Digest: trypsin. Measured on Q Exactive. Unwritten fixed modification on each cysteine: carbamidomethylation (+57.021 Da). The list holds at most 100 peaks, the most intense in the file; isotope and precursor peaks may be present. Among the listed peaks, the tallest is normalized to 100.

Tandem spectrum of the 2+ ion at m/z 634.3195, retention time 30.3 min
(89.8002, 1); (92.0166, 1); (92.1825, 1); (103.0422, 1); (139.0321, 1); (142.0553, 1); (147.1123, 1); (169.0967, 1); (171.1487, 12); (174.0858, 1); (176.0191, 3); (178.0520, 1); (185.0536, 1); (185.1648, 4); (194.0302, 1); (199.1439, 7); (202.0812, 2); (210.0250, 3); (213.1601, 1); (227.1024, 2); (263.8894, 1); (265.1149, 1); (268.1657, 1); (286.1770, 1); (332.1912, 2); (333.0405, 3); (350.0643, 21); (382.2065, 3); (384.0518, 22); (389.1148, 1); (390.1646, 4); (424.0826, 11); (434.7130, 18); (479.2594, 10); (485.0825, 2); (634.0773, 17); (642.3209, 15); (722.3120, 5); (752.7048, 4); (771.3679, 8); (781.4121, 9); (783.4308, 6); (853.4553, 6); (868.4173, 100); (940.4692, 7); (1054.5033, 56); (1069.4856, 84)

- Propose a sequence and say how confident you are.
  VVSNPEYFNAK
Estimated probability: 0.99

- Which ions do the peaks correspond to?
  868.4173 y7
1069.4856 y9
434.7130 y7++
642.3209 y5
171.1487 a2
479.2594 y4
771.3679 y6
199.1439 b2
722.3120 internal PEYFNA
390.1646 internal PEY
382.2065 b4-H2O
332.1912 y3
227.1024 internal PE
202.0812 internal SN
286.1770 b3
268.1657 b3-H2O
174.0858 internal SN-CO
147.1123 y1